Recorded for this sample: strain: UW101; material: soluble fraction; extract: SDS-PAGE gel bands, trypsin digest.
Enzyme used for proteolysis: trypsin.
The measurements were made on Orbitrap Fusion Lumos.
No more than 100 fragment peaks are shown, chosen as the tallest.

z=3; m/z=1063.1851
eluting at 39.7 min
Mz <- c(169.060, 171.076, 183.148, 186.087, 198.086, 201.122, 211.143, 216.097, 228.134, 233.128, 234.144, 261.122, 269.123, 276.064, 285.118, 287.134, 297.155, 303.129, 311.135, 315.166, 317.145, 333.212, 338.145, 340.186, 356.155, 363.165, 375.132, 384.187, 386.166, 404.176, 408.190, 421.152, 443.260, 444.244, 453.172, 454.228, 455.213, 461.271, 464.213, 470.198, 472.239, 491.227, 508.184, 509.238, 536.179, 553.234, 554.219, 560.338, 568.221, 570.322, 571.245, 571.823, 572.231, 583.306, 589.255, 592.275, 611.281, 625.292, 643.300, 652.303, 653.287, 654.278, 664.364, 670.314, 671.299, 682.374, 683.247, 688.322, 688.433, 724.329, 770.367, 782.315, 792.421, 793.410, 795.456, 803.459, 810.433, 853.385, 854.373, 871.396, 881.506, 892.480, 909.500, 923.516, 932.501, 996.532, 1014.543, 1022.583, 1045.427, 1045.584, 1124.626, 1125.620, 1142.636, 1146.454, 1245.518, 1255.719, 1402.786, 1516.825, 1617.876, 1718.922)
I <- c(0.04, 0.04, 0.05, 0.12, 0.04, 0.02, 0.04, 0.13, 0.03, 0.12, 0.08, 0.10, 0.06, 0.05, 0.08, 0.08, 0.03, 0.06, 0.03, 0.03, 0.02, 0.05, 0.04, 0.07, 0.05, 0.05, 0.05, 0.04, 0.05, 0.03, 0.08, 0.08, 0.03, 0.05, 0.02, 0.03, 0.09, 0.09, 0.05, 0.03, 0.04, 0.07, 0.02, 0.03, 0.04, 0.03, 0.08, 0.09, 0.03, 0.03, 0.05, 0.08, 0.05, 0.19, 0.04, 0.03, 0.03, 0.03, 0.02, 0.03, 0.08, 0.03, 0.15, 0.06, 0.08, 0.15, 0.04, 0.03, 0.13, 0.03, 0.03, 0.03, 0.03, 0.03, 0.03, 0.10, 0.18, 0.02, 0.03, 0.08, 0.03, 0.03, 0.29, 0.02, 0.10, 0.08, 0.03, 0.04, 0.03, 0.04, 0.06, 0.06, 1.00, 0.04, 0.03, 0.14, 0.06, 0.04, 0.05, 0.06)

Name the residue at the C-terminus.
K (lysine).

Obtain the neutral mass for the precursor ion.
The m/z less the proton mass (1.00728), all multiplied by 3, is 3186.533 Da.

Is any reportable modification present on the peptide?
Yes, this peptide carries carbamidomethylation on C10.

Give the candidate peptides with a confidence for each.
* ANTSNTVVDC[Carbamidomethyl]PYFTTNFIPLEDKVQVSK, firm, 99%

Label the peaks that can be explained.
234.144	y2
333.212	y3
461.271	y4
560.338	y5
688.433	y6
803.459	y7
932.501	y8
1045.584	y9
1142.636	y10
571.823	y10 2+
1255.719	y11
1402.786	y12
1516.825	y13
1617.876	y14
1718.922	y15
186.087	b2
287.134	b3
589.255	b6
688.322	b7
443.260	y4-H2O
444.244	y4-NH3
1124.626	y10-H2O
1125.620	y10-NH3
169.060	b2-NH3
269.123	b3-H2O
356.155	b4-H2O
470.198	b5-H2O
571.245	b6-H2O
572.231	b6-NH3
670.314	b7-H2O
671.299	b7-NH3
770.367	b8-NH3
1045.427	b10-NH3
183.148	internal IP-CO
198.086	internal NT-H2O
201.122	internal TV
211.143	internal IP
216.097	internal NT
228.134	internal VQ
233.128	internal PY-CO
261.122	internal PY
276.064	internal DC[Carbamidomethyl]
285.118	internal NTS-H2O
297.155	internal NTV-H2O
303.129	internal NTS
311.135	internal YF
315.166	internal NTV
317.145	internal TTN
340.186	internal PLE
363.165	internal TNF
375.132	internal VDC[Carbamidomethyl]
404.176	internal TSNT
408.190	internal PYF
421.152	internal C[Carbamidomethyl]PY
455.213	internal PLED
464.213	internal FTTN
472.239	internal EDKV
509.238	internal PYFT
536.179	internal DC[Carbamidomethyl]PY
568.221	internal C[Carbamidomethyl]PYF
583.306	internal PLEDK
682.374	internal PLEDKV
724.329	internal PYFTTN

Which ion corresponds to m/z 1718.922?
At m/z 1718.922: y15, corresponding to the last 15 residues (TTNFIPLEDKVQVSK), charge 1+.

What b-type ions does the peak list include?
b2, b3, b6 and b7.

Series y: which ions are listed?
y2, y3, y4, y5, y6, y7, y8, y9, y10, y11, y12, y13, y14 and y15.